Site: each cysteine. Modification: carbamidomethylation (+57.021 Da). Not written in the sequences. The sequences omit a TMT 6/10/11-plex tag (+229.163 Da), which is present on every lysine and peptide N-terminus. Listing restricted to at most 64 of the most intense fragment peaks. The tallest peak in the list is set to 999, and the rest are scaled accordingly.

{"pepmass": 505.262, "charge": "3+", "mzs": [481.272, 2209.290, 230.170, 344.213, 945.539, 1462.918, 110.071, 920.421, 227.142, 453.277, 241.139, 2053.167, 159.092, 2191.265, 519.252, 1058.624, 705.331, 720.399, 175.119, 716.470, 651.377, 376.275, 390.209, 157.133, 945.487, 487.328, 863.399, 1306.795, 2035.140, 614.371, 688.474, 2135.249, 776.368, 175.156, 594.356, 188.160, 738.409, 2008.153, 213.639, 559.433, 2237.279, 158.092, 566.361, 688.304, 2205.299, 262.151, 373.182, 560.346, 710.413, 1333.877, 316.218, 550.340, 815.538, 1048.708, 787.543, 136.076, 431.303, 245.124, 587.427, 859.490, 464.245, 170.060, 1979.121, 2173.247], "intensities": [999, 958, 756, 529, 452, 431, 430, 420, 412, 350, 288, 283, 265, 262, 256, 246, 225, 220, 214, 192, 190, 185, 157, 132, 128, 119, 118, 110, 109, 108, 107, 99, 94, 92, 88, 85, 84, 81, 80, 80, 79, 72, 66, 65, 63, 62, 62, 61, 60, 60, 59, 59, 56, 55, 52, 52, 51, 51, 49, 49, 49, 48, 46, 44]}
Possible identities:
  NHLGSAWEQSR	99%
Mods: only the fixed ones; Calculated mass: 1512.7636 Da; Explained intensity: 53%; Backbone bonds with an ion: 10 of 10; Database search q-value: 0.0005; From protein: Filaggrin (FLG, P20930); Residues: 1941-1951; Species: Homo sapiens; Observed mass: 1512.764 Da
Matched peaks: 481.272 b2, 230.170 tag ion, 344.213 b1, 110.071 H immonium, 920.421 y8, 453.277 a2, 241.139 b2^2+, 159.092 W immonium, 519.252 y4, 705.331 y5, 720.399 b5-H2O, 175.119 y1, 651.377 b4, 390.209 y3, 863.399 y7, 776.368 y6, 594.356 b3, 738.409 b5, 158.092 y1-NH3, 566.361 a3, 688.304 y5-NH3, 262.151 y2, 373.182 y3-NH3, 710.413 a5, 316.218 a1, 245.124 y2-NH3, 464.245 b2-NH3

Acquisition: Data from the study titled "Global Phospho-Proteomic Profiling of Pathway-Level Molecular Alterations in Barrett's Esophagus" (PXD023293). Sample species: Homo sapiens. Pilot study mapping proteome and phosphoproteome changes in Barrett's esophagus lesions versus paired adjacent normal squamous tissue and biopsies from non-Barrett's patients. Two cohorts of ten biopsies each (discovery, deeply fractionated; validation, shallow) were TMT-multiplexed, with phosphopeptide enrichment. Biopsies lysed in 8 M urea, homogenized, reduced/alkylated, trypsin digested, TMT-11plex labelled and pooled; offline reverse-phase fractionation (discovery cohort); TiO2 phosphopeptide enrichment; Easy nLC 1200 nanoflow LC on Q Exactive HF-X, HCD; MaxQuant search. enzyme=trypsin. MS used: Q Exactive HF-X. These are deconvoluted peaks, so an ion of higher charge, the precursor included, can appear at its 1+ m/z.